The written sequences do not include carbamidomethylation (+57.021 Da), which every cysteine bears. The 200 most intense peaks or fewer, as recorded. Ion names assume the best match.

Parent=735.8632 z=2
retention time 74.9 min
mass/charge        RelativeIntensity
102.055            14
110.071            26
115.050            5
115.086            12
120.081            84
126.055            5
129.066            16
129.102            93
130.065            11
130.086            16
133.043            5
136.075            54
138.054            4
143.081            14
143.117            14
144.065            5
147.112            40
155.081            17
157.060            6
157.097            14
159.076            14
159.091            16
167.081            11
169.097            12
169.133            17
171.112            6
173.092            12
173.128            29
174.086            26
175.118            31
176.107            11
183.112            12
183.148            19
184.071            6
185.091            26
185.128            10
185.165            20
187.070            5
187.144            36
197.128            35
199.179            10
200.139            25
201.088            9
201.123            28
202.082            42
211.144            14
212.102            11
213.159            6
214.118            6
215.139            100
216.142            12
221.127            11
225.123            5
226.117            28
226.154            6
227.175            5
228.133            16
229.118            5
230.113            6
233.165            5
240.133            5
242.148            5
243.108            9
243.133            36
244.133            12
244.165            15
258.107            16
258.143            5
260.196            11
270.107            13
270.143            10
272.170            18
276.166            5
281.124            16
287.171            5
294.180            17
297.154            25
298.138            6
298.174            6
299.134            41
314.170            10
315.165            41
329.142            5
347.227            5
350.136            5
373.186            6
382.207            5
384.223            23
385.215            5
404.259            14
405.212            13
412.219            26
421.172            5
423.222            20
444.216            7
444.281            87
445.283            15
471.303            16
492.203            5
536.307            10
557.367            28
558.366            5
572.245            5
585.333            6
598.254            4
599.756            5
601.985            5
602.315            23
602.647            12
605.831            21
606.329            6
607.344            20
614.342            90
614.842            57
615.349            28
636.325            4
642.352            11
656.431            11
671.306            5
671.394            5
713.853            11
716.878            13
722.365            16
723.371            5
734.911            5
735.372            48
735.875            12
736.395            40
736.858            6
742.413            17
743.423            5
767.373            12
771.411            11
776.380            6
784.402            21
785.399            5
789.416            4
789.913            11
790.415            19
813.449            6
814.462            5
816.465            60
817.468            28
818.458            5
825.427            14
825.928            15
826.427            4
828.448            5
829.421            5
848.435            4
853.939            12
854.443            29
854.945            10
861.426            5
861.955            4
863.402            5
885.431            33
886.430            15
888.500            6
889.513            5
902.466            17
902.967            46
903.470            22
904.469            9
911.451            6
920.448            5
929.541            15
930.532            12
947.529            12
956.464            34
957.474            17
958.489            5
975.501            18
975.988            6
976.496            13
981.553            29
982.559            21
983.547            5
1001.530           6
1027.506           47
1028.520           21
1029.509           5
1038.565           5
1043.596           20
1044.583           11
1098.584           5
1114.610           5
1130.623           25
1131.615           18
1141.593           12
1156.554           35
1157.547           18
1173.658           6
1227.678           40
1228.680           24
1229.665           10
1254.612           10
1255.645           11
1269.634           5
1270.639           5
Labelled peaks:
102.055 imm(E)
120.081 imm(F)
129.102 y1-H2O
130.086 y1-NH3
136.075 imm(Y)
147.112 y1
174.086 a2
184.071 b2-H2O
202.082 b2
287.171 a3
294.180 y2
297.154 b3-H2O
298.138 b3-NH3
314.170 int. LEA
315.165 b3
350.136 int. AYD
405.212 y3-H2O
421.172 int. AAYD
423.222 y3
536.307 y4
607.344 y5
722.365 y6
723.371 y6 iso1
885.431 y7
886.430 y7 iso1
956.464 y8
957.474 y8 iso1
1027.506 y9
1156.554 y10
1157.547 y10 iso1
1269.634 y11
1270.639 y11 iso1
Peptide candidates:
1. NSLEAAYDAIEFK	90%
Mods: none
Molecular formula: C66H99N15O23
Calculated monoisotopic mass: 1469.7038 Da
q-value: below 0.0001
Neutral mass: 1469.712 Da
Residues whose order the peaks leave open: N1-S2
Likely also present: EIPSNICVLPSLK (2+, m/z 735.41): b2 243.133, y2 260.196, y3 347.227, y4 444.281, y5 557.367, y6 656.431, y7 816.465, y8 929.541, y10 1130.623, y11 1227.678

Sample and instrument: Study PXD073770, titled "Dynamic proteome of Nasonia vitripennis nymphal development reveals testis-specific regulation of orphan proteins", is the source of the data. Origin (species): Nasonia vitripennis. Digestion of the proteins employed trypsin. The instrument in this experiment was Q Exactive HF.